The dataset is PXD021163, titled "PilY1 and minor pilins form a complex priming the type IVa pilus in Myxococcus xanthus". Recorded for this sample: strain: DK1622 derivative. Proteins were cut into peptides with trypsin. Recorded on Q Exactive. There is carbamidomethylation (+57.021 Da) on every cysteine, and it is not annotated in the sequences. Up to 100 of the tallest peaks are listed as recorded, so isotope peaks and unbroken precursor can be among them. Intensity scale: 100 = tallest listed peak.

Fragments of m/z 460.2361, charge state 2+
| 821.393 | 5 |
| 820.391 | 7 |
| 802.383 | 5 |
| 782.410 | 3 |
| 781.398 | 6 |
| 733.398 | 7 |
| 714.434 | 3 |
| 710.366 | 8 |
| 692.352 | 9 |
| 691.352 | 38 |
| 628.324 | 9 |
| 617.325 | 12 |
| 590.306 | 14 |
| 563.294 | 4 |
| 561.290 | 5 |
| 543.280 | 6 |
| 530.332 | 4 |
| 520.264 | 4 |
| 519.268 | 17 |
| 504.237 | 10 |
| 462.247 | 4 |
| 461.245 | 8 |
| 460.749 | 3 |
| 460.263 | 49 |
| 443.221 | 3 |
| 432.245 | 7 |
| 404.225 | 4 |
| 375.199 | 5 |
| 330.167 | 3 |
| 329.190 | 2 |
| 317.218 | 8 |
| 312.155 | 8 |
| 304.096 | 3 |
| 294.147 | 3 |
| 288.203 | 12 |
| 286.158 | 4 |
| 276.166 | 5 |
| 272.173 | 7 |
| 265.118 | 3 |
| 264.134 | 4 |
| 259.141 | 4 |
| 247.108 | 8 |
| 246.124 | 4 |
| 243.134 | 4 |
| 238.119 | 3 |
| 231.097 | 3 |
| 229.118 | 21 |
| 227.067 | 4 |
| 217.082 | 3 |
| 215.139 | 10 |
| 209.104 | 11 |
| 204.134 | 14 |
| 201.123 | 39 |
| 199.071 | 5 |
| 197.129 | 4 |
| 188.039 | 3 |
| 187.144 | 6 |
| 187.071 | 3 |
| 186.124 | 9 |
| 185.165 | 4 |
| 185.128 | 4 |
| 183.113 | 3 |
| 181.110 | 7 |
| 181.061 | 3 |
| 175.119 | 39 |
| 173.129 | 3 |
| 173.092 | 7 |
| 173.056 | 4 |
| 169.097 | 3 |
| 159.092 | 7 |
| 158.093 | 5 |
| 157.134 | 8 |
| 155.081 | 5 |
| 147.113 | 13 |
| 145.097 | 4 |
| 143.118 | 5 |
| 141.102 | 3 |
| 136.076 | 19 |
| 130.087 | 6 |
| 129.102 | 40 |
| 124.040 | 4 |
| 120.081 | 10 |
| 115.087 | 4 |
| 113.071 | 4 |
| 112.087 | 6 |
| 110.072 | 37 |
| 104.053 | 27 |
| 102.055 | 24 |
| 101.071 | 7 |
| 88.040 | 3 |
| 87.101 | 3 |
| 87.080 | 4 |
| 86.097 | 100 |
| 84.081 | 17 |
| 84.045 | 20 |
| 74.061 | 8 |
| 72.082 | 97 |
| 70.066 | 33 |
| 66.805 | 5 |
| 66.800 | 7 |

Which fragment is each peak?
y1 +R 175.119; y2 +T 276.166; y4 +GW 519.268; y5 +A 590.306; y6 +T 691.352; y7 +E 820.391; b2 +VE 229.118; b3 +T 330.167; y1-17 158.093; y2-17 259.141; y7-18 802.383; b3-18 312.155; a2 201.123; imm. V 72.082; imm. T 74.061; imm. E-18 84.045; imm. E 102.055; imm. R-17 112.087; imm. W 159.092; y6 iso1 692.352; y7 iso1 821.393

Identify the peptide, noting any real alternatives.
#1 VETAGWTR - 99%

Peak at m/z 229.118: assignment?
Ion b2 is the peak at m/z 229.118: the first 2 residues (VE), charge 1+.

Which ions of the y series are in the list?
y1, y2, y4, y5, y6 and y7.